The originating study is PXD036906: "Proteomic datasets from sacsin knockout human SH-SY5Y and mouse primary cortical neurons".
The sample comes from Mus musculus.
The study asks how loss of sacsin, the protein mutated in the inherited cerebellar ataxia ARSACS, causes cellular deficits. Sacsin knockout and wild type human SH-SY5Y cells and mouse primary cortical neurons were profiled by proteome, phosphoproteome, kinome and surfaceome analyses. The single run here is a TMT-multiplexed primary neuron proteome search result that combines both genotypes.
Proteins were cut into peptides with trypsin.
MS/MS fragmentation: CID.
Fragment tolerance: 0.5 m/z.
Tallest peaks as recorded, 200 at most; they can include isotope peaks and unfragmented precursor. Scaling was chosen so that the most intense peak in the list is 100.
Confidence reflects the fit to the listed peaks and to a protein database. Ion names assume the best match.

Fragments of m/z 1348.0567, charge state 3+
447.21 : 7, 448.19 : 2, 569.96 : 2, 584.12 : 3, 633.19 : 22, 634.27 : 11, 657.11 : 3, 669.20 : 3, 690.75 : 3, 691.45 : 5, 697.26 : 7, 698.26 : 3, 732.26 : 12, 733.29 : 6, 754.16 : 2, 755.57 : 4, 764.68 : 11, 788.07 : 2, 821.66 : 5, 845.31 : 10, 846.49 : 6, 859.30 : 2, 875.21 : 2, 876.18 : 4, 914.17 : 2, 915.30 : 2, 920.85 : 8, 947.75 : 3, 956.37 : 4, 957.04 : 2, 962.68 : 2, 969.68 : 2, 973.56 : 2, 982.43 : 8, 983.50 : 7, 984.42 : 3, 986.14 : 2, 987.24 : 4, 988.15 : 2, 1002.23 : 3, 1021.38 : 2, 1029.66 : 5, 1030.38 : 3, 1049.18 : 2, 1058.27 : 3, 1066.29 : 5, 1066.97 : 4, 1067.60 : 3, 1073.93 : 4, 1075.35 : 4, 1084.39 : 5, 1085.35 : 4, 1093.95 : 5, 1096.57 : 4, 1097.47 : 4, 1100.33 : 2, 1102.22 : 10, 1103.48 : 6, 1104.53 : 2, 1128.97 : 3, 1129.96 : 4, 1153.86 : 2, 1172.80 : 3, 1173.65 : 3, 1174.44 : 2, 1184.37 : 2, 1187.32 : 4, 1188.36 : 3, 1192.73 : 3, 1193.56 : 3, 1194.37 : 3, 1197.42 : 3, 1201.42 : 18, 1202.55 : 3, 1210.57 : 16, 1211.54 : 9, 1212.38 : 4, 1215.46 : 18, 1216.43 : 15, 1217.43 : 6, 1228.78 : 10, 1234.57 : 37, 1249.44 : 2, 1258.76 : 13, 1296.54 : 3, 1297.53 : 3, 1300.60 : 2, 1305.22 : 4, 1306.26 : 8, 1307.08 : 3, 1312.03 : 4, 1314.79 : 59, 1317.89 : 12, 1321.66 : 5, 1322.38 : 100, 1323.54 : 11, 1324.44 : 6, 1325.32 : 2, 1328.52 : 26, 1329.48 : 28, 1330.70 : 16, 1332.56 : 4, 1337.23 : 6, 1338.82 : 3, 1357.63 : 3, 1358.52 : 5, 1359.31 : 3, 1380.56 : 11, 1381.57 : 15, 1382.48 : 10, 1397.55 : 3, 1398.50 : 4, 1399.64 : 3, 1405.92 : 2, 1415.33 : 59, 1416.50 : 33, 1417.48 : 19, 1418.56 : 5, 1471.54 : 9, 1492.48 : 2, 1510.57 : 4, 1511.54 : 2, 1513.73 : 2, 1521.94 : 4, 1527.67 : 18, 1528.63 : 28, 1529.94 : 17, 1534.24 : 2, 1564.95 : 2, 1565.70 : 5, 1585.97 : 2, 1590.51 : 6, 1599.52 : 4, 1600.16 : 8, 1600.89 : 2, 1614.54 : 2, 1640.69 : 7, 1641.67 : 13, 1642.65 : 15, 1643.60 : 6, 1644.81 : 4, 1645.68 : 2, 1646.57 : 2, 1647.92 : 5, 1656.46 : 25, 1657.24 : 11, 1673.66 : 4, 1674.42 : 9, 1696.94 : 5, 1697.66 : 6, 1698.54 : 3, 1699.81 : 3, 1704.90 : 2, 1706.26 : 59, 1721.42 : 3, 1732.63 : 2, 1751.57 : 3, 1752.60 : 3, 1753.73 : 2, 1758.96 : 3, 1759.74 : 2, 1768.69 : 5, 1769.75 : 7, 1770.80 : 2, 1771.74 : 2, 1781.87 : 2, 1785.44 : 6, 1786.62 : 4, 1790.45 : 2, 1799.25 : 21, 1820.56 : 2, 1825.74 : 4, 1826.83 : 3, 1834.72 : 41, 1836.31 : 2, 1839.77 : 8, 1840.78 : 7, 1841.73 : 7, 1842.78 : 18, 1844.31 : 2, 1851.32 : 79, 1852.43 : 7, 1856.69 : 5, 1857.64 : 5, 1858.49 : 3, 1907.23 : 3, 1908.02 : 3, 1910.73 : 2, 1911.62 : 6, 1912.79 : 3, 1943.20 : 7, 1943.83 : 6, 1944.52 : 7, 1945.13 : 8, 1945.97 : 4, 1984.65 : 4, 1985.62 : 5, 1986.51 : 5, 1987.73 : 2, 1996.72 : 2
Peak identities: 447.21 -> y2 | 633.19 -> y3 | 732.26 -> y4 | 845.31 -> y5 | 982.43 -> y6 | 1096.57 -> y7 | 1210.57 -> y8 | 1380.56 -> y10 | 1527.67 -> y11 | 1640.69 -> y12 | 1839.77 -> y14 | 584.12 -> b4 | 697.26 -> b5 | 1215.46 -> b10 | 1328.52 -> b11 | 1641.67 -> b14 | 1397.55 -> b12-H2O | 1322.38 -> b24-H2O++ | 1102.22 -> b20++ or b9 | 448.19 -> y2 isotope | 634.27 -> y3 isotope | 698.26 -> b5 isotope | 733.29 -> y4 isotope | 846.49 -> y5 isotope | 1211.54 -> y8 isotope | 1216.43 -> b10 isotope | 1642.65 -> b14 isotope | 1840.78 -> y14 isotope
Peptide: (+229.16)-LPSGIGC(+57.02)STILSPEGSAQFAAQIFGLNNHLVWAK(+229.16)
Posterior probability: 0.99
Runners-up: none
Modifications: a TMT 6/10/11-plex tag on the N-terminus, carbamidomethylation on C7 and a TMT 6/10/11-plex tag on K34 | Theoretical neutral mass: 4041.1552 Da | Backbone bonds with an ion: 16 of 33 | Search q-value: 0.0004 | Protein match: Bifunctional phosphoribosylaminoimidazole carboxylase/phosphoribosylaminoimidazole succinocarboxamide synthetase (Paics, Q9DCL9) | Position in protein: 368-401 | Measured neutral mass: 4041.148 Da | Residues the ladder does not order: L1-G4, G6-I10, S12-E14, G15-A20, A21-Q22, G25-L26, A33-K34